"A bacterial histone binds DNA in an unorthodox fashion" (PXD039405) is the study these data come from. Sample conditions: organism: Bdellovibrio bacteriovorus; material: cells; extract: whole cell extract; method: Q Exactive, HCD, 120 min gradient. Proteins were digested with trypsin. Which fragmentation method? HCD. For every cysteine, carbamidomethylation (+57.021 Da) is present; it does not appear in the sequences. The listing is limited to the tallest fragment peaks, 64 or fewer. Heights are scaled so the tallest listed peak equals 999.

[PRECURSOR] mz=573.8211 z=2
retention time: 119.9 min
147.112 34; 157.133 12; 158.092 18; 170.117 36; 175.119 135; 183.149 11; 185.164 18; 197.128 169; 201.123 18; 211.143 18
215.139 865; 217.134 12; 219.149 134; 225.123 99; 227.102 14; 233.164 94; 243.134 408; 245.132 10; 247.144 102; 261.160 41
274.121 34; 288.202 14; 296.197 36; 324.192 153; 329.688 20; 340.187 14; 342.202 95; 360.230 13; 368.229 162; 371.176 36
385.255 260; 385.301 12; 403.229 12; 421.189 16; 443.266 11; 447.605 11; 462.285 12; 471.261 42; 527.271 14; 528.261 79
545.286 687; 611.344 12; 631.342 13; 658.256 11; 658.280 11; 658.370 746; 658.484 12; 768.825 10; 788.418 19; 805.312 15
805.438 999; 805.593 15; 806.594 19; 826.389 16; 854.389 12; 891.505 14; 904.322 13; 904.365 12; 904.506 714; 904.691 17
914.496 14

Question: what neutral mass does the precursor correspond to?
By the relation M = (m/z − 1.00728) × 2, M is 1145.628 Da.

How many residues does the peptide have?
Peptide length = 9 residues.

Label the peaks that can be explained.
175.119 y1; 288.202 y2; 385.255 y3; 545.286 y4; 658.370 y5; 329.688 y5 2+; 805.438 y6; 904.506 y7; 243.134 b2; 342.202 b3; 158.092 y1-NH3; 368.229 y3-NH3; 528.261 y4-NH3; 788.418 y6-NH3; 225.123 b2-H2O; 324.192 b3-H2O; 471.261 b4-H2O; 215.139 a2; 183.149 internal-PL-CO; 211.143 internal-PL; 219.149 internal-VF-CO; 233.164 internal-FI-CO; 247.144 internal-VF; 261.160 internal-FI; 274.121 internal-IC; 360.230 internal-IVF; 371.176 internal-ICP; 421.189 internal-FIC

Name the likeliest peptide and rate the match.
EIVFICPLR
Conf.: confident, 99%